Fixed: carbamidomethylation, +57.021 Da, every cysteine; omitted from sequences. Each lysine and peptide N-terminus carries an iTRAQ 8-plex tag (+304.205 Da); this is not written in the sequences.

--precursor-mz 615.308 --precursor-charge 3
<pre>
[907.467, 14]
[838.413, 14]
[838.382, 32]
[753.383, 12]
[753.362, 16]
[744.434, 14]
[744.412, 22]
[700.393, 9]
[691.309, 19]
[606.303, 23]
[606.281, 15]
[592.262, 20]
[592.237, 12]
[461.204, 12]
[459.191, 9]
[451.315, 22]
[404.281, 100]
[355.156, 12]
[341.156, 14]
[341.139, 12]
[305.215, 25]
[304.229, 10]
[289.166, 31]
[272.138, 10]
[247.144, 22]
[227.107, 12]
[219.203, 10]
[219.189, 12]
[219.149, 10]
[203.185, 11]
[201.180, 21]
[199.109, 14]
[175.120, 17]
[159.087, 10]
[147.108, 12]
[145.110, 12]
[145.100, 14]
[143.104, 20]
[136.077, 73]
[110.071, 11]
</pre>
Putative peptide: VPENYVFVMGDNR 99%
Monoisotopic mass: 1842.9241 Da
Bond coverage: 9 of 12
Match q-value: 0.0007
Neutral mass: 1842.902 Da
Explained peaks:
<pre>
[907.467, 14] = b5
[838.413, 14] = ?
[838.382, 32] = y7
[753.383, 12] = ?
[753.362, 16] = ?
[744.434, 14] = ?
[744.412, 22] = b4
[700.393, 9] = ?
[691.309, 19] = y6
[606.303, 23] = ?
[606.281, 15] = ?
[592.262, 20] = y5
[592.237, 12] = ?
[461.204, 12] = y4
[459.191, 9] = ?
[451.315, 22] = ?
[404.281, 100] = b1
[355.156, 12] = ?
[341.156, 14] = ?
[341.139, 12] = ?
[305.215, 25] = ?
[304.229, 10] = ?
[289.166, 31] = y2
[272.138, 10] = y2-NH3
[247.144, 22] = internal VF
[227.107, 12] = ?
[219.203, 10] = ?
[219.189, 12] = ?
[219.149, 10] = internal VF-CO
[203.185, 11] = ?
[201.180, 21] = ?
[199.109, 14] = ?
[175.120, 17] = y1
[159.087, 10] = ?
[147.108, 12] = ?
[145.110, 12] = ?
[145.100, 14] = ?
[143.104, 20] = ?
[136.077, 73] = immonium Y
[110.071, 11] = ?
</pre>

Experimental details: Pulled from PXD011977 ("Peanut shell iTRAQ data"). Source species: Arachis hypogaea. Sample conditions: run type: fraction series; material: shell; extract: high-pH reversed-phase peptide fraction; itraq channels: mixed treatment conditions. Protein digestion was performed with trypsin. Measured on TripleTOF 5600.